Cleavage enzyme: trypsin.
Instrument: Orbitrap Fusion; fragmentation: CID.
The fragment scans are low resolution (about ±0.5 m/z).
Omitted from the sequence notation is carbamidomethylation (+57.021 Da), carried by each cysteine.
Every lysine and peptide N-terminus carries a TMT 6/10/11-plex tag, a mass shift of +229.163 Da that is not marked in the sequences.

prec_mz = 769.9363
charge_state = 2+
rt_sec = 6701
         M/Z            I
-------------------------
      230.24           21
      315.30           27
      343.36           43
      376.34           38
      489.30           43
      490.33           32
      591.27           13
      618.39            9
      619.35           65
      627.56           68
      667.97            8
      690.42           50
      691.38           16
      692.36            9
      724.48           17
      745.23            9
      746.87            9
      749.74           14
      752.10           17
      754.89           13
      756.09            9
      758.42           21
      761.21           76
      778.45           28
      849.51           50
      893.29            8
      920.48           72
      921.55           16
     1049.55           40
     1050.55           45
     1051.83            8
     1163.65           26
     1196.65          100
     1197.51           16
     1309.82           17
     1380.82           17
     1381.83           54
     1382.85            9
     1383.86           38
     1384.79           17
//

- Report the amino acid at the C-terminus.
  K (lysine).

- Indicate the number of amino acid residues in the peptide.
  Peptide length = 9 residues.

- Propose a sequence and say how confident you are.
  IFEAACELK
Match probability: 99%

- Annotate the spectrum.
  - y1, 376.34
- y2, 489.30
- y3, 618.39
- y4, 778.45
- y5, 849.51
- y6, 920.48
- y7, 1049.55
- y8, 1196.65
- b1, 343.36
- b3, 619.35
- b4, 690.42
- b7, 1050.55
- b8, 1163.65
- a1, 315.30
- a3, 591.27
- precursor-H2O++, 761.21
- b4 13C, 691.38
- y8 13C, 1197.51

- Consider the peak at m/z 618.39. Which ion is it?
  Peak m/z 618.39 -> y3: the last 3 residues (ELK), charge 1+.

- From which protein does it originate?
  pyruvate, phosphate dikinase (PAPYR_9710, A0ABQ8UCJ7), residues 733 to 741; the same sequence is also encoded elsewhere (other genes: 1).

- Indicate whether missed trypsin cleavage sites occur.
  No missed cleavages.

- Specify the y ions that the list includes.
  y1, y2, y3, y4, y5, y6, y7 and y8.